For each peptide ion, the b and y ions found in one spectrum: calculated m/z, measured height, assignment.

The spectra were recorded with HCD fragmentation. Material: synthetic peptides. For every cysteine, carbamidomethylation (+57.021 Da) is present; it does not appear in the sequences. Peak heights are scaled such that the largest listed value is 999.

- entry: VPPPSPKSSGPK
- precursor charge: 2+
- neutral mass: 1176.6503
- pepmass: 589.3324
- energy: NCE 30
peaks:
197.128/286 b2
244.166/5 y2
294.181/35 b3
442.745/47 y9^2
491.272/557 y10^2
539.798/999 y11^2
700.399/23 y7
787.431/25 y8
884.484/171 y9
981.536/795 y10
1078.589/10 y11

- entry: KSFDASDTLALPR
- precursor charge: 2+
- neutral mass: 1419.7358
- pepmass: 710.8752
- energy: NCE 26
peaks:
175.119/124 y1
216.134/220 b2
272.172/389 y2
363.203/126 b3
385.256/197 y3
456.293/205 y4
478.230/409 b4
549.267/156 b5
569.377/126 y5
636.299/104 b6
670.425/539 y6
751.326/263 b7
785.452/258 y7
852.373/74 b8
872.484/620 y8
943.521/778 y9
965.457/100 b9
1036.495/117 b10
1058.548/485 y10
1149.579/205 b11
1205.616/574 y11
1292.648/999 y12

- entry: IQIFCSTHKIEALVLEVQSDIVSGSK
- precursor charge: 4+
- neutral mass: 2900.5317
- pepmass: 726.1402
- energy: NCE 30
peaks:
147.113/40 y1
234.145/34 y2
242.150/599 b2
291.166/109 y3
355.234/173 b3
378.198/391 y4
396.709/6 y8^2
453.236/6 b11^3
460.738/60 y9^2
477.267/316 y5
502.302/30 b4
510.272/53 y10^2
514.610/10 b13^3
547.632/41 b14^3
558.287/11 b9^2
585.327/35 b15^3
590.351/197 y6
614.829/23 b10^2
628.341/61 b16^3
631.335/21 y12^2
662.333/27 b5
679.350/45 b11^2
705.378/290 y7
714.869/144 b12^2
733.061/7 b19^3
771.403/366 b20^3
771.411/366 b13^2
792.410/999 y8
820.945/454 b14^2
837.451/24 y16^2
877.487/204 b15^2
887.470/10 y24^3
920.468/581 y9
942.008/337 b16^2
991.543/38 b17^2
1019.537/214 y10
1055.572/12 b18^2
1115.567/10 b9
1148.579/120 y11
1156.601/33 b20^2
1228.651/26 b10
1261.663/33 y12
1262.678/22 b22^2
1357.693/21 b11

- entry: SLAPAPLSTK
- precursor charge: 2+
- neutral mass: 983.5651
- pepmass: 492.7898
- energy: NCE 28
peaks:
147.113/14 y1
201.123/999 b2
248.160/8 y2
272.160/253 b3
273.168/51 y5^2
308.687/15 y6^2
335.193/37 y3
357.213/848 y7^2
369.213/9 b4
392.732/290 y8^2
440.250/4 b5
448.277/12 y4
449.274/2 y9^2
537.303/5 b6
545.329/439 y5
616.366/135 y6
713.419/867 y7
784.456/325 y8
897.540/1 y9

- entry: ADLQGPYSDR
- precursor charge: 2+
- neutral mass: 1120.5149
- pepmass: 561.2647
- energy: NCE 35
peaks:
175.119/251 y1
187.071/116 b2
290.146/37 y2
300.155/118 b3
319.151/51 y5^2
347.661/17 y6^2
377.178/121 y3
411.691/16 y7^2
428.214/32 b4
485.235/34 b5
540.241/31 y4
637.294/289 y5
694.315/999 y6
822.374/222 y7
935.458/50 y8

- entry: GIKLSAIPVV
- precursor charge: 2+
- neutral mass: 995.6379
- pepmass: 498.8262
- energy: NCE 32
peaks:
118.086/114 y1
217.155/80 y2
285.684/4 b6^2
299.208/20 b3
314.207/491 y3
342.226/18 b7^2
390.753/61 b8^2
412.292/78 b4
427.292/11 y4
498.329/3 y5
499.324/110 b5
570.361/357 b6
683.445/999 b7
780.498/11 b8
826.540/14 y8
879.566/56 b9

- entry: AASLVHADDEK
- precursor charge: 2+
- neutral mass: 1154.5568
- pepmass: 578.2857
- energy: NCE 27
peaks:
143.081/125 b2
147.113/180 y1
230.114/229 b3
276.155/793 y2
343.198/268 b4
357.656/70 y6^2
391.182/137 y3
407.190/100 y7^2
442.266/165 b5
463.733/155 y8^2
506.209/112 y4
507.249/752 y9^2
542.767/218 y10^2
577.246/349 y5
579.325/185 b6
650.362/84 b7
714.305/999 y6
765.389/114 b8
813.374/534 y7
880.416/808 b9
926.458/107 y8
1009.458/169 b10
1013.490/213 y9
1084.527/15 y10

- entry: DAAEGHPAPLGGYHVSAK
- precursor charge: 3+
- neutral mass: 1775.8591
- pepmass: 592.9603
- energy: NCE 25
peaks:
147.113/155 y1
187.071/645 b2
258.108/221 b3
305.182/61 y3
375.164/69 b8^2
381.201/104 y7^2
387.151/75 b4
404.250/67 y4
409.711/206 y8^2
423.691/171 b9^2
480.233/71 b10^2
508.743/99 b11^2
514.780/429 y10^2
537.254/99 b12^2
581.231/190 b6
598.825/458 y12^2
667.354/150 y13^2
695.865/301 y14^2
704.373/188 y6
749.321/250 b8
760.386/415 y15^2
761.394/238 y7
795.905/999 y16^2
818.416/398 y8
831.423/377 y17^2
959.458/109 b10
1028.552/172 y10

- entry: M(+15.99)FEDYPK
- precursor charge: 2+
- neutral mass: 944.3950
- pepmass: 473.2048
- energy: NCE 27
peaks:
147.113/206 y1
244.166/956 y2
295.111/230 b2
399.687/16 y6^2
407.229/546 y3
424.154/90 b3
522.256/539 y4
539.181/154 b4
651.298/999 y5
702.244/48 b5
798.367/449 y6